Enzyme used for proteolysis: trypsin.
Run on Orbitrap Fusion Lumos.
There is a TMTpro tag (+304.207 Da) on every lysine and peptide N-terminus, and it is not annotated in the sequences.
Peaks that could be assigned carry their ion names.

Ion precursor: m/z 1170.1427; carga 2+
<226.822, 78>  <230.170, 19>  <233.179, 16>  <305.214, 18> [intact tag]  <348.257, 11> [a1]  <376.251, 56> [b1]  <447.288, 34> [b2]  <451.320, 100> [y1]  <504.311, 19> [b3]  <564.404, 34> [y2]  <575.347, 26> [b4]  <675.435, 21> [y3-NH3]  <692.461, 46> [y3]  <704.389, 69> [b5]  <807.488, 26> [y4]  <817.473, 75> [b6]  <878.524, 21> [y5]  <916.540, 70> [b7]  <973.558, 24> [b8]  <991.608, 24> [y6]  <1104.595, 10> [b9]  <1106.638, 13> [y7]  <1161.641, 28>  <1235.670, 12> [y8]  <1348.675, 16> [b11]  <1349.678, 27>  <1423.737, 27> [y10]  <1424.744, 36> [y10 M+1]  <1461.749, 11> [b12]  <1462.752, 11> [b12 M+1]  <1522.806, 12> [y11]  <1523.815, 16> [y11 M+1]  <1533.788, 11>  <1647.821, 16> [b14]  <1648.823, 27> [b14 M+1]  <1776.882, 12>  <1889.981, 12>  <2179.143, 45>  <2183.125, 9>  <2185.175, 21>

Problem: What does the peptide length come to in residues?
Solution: Number of residues: 17.

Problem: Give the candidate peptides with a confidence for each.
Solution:
1. AAGAELVGMEDLADQIK	very high

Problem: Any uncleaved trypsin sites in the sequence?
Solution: There are none.

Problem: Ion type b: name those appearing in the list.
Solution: b1, b2, b3, b4, b5, b6, b7, b8, b9, b11, b12 and b14.

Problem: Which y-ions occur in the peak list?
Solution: y1, y2, y3, y4, y5, y6, y7, y8, y10 and y11.

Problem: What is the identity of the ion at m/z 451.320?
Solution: The peak at m/z 451.320 comes from y1, that is, the last residue (K), charge 1+.